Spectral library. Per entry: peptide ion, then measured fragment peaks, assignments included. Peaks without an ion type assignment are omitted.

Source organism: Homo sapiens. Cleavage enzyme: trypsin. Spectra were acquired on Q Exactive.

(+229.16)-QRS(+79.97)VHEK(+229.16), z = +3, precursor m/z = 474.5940
110.071  92 Imm-H
112.086  15 Imm-R-NH3
230.169  100 intact tag
257.668  28 b2^2
292.178  34 b3-H3PO4^2
321.691  22 y3^2
330.232  7 a1
341.167  8 b3^2
358.228  15 b1
376.274  48 y1
441.933  68 parent-H3PO4^3
487.306  11 y2-H2O
497.302  10 b2-NH3
505.316  54 y2
514.330  8 b2
642.373  29 y3
741.443  11 y4
810.466  11 y5-H3PO4
Confidence: 99%

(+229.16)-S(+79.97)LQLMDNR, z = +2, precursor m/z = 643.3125
112.087  8 Imm-R-NH3
158.092  10 y1-NH3
175.118  26 y1
230.169  34 intact tag
242.149  4 int(LQ)
272.134  33 y2-NH3
289.161  100 y2
387.161  3 y3-NH3
397.167  6 b1
412.274  11 b2-H3PO4
535.228  4 y4
540.333  16 b3-H3PO4
594.321  12 parent-H3PO4^2
638.307  6 b3
648.310  5 y5
653.416  9 b4-H3PO4
751.390  4 b4
776.369  4 y6
784.457  3 b5-H3PO4
889.452  5 y7
899.485  10 b6-H3PO4
Confidence: 99%